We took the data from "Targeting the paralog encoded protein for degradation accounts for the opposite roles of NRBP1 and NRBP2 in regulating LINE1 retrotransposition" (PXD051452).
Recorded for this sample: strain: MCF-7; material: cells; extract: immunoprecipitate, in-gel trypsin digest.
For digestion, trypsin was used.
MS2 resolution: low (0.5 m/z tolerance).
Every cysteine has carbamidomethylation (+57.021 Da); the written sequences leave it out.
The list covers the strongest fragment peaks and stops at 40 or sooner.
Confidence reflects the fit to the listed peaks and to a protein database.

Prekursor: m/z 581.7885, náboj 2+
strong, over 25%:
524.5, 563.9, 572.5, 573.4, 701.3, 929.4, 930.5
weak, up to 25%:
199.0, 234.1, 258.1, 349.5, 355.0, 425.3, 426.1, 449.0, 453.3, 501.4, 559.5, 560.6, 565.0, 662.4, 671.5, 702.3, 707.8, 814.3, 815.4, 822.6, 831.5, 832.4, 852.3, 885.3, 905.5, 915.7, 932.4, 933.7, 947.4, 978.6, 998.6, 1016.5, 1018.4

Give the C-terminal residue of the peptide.
K, that is, lysine.

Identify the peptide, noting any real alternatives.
{"TRQDAELDSK": "almost certain"}

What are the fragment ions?
234.1 y2, 258.1 b2, 349.5 y3, 453.3 y8++, 501.4 b4, 662.4 y6, 701.3 b6, 702.3 b6 M+1, 814.3 b7, 815.4 b7 M+1, 905.5 y8, 929.4 b8, 930.5 b8 M+1, 998.6 b9-H2O, 1016.5 b9

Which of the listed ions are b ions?
b2, b4, b6, b7, b8 and b9.

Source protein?
Zinc finger transcription factor Trps1 (TRPS1, Q9UHF7), residues 254 to 263.